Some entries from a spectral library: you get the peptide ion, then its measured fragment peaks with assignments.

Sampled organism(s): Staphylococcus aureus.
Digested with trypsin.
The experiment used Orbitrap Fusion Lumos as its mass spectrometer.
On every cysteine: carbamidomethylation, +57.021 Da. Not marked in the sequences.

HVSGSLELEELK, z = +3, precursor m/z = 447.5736
110.0712	2	H immonium
129.1018	3	y1-H2O
130.0863	2	y1-NH3
147.1125	4	y1
149.0230	6	?
149.0445	7	?
151.0413	3	?
157.1329	2	?
167.0545	8	?
169.0514	2	?
197.1281	2	?
204.7005	2	?
209.1391	6	a2
215.1384	3	?
223.0638	4	?
225.0426	3	?
237.1342	11	b2
243.1335	6	?
259.0909	2	?
260.1962	8	y2
326.9859	2	?
341.0213	3	?
342.0197	2	?
343.0162	10	?
344.9951	3	?
354.1636	2	internal ELE-H2O
359.0278	23	?
361.0263	100	?
371.2279	3	y3-H2O
372.1778	4	internal ELE
431.0911	4	?
450.2093	12	b5-H2O
468.2217	12	b5
500.2721	3	y4-H2O
518.2798	9	y4
563.2968	4	b6-H2O
581.3049	6	b6
631.3676	11	y5
742.3938	5	y6-H2O
760.4102	5	y6
Estimated probability: 99%